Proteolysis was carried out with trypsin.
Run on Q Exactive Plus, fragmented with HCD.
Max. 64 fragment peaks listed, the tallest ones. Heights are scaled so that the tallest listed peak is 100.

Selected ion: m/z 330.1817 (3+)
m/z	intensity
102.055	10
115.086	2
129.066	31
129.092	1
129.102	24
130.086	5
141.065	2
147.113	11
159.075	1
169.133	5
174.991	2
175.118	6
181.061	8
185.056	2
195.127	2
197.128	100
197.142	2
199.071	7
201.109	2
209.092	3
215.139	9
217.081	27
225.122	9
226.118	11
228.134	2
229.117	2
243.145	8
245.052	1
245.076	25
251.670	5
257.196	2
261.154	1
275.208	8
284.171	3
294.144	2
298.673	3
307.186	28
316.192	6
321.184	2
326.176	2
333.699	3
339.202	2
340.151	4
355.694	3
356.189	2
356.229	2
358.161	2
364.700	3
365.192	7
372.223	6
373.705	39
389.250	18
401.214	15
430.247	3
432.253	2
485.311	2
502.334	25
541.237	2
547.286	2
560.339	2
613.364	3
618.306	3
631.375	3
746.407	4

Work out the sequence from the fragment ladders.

The precursor has m/z 330.1817 and charge 3+, which gives a neutral mass of 987.523 Da.

y series, C-terminal residue first, counted from water plus a proton (19.018):
y1 147.113: +128.095 = K
y2 275.208: +128.095 = K
y3 389.250: +114.042 = N
y4 502.334: +113.084 = L/I
y5 631.375: +129.041 = E
y6 746.407: +115.032 = D
Interval from the last y ion to the full peptide (MH+): 242.12 = a gap that may be E + L/I, or K + N (this step gives no order)

Combined: [242.12 Da]DELNKK. These steps give only the mass of each gap. Read L as L or I.

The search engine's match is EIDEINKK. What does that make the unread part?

242.12: EI, 242.127 by calculation
The whole peptide comes to 987.524 Da, against 987.523 measured.

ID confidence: 0.99
Assignments: 147.11 is y1, 275.21 is y2, 389.25 is y3, 195.13 is y3^2+, 502.33 is y4, 251.67 is y4^2+, 631.38 is y5, 316.19 is y5^2+, 746.41 is y6, 373.71 is y6^2+, 430.25 is y7^2+, 358.16 is b3, 129.10 is y1-18, 130.09 is y1-17, 257.20 is y2-18, 372.22 is y3-17, 485.31 is y4-17, 613.36 is y5-18, 307.19 is y5-18^2+, 364.70 is y6-18^2+, 365.19 is y6-17^2+, 225.12 is b2-18, 340.15 is b3-18, 102.06 is a1, 215.14 is a2, 356.23 is internal INK